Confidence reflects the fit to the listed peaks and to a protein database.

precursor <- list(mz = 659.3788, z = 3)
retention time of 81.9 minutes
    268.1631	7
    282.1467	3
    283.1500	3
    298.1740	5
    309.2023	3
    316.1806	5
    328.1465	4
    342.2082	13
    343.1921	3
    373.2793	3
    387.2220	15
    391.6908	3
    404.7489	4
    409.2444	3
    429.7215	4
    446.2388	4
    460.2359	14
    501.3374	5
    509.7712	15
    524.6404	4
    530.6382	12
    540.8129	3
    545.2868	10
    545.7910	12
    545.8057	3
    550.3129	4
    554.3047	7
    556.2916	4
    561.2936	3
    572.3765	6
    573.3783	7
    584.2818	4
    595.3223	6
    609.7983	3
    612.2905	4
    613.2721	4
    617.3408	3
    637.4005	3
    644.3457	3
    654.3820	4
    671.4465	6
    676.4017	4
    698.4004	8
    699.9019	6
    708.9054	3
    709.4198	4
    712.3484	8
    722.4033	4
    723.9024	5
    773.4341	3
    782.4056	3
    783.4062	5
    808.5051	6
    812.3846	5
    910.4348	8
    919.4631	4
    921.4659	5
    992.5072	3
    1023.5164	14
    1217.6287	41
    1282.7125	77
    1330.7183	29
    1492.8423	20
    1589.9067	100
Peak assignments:
373.2793,y3 +LLK
501.3374,y4 +Q
572.3765,y5 +A
671.4465,y6 +V
808.5051,y7 +H
404.7489,y7²⁺
1282.7125,y11
698.4004,y12²⁺ +L
1492.8423,y13 +P
1589.9067,y14 +P
387.2220,b4
268.1631,b3-H2O
676.4017,b7-H2O
644.3457,b12-H2O²⁺
328.1465,internal PET
409.2444,internal LTPP
Peptide matches:
* ATLTPPLPETFHVAQLLK (99%)
Mods: none | Monoisotopic mass: 1975.1142 Da | Error: +0.2 ppm | Protein match: Vitellogenin (LOC115192166, A0A674F724) | Stretches of unproven order: A1-T4, P8-F11, L16-K18

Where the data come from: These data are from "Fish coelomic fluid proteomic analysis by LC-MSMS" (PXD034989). Digestion: trypsin. The experiment used timsTOF Pro as its mass spectrometer.